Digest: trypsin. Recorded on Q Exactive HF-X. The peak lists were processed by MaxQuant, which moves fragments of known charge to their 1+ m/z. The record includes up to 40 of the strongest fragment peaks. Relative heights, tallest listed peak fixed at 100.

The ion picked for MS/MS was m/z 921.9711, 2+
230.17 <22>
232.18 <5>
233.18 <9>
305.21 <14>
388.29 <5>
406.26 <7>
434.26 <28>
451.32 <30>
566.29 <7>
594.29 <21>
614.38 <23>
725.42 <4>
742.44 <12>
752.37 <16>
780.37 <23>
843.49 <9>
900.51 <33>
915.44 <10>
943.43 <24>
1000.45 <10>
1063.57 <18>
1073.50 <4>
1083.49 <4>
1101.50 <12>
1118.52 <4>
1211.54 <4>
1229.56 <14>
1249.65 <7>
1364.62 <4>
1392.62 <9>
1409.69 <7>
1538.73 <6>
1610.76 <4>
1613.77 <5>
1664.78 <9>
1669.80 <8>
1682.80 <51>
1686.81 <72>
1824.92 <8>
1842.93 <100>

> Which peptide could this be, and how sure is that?
(+304.21)-EC(+57.02)WYGTQYK(+304.21)
Estimated confidence: 0.99

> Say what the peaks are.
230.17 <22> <?>
232.18 <5> <?>
233.18 <9> <?>
305.21 <14> <intact tag>
388.29 <5> <?>
406.26 <7> <a1>
434.26 <28> <b1>
451.32 <30> <y1>
566.29 <7> <a2>
594.29 <21> <b2>
614.38 <23> <y2>
725.42 <4> <y3-NH3>
742.44 <12> <y3>
752.37 <16> <a3>
780.37 <23> <b3>
843.49 <9> <y4>
900.51 <33> <y5>
915.44 <10> <a4>
943.43 <24> <b4>
1000.45 <10> <b5>
1063.57 <18> <y6>
1073.50 <4> <a6>
1083.49 <4> <b6-H2O>
1101.50 <12> <b6>
1118.52 <4> <?>
1211.54 <4> <b7-H2O>
1229.56 <14> <b7>
1249.65 <7> <y7>
1364.62 <4> <a8>
1392.62 <9> <b8>
1409.69 <7> <y8>
1538.73 <6> <?>
1610.76 <4> <?>
1613.77 <5> <?>
1664.78 <9> <?>
1669.80 <8> <?>
1682.80 <51> <?>
1686.81 <72> <?>
1824.92 <8> <?>
1842.93 <100> <prec>

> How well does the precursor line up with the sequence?
Calc. m/z 921.9707, error +0.5 ppm.

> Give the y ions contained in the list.
y1, y2, y3, y4, y5, y6, y7 and y8.

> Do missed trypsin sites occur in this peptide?
The peptide contains none.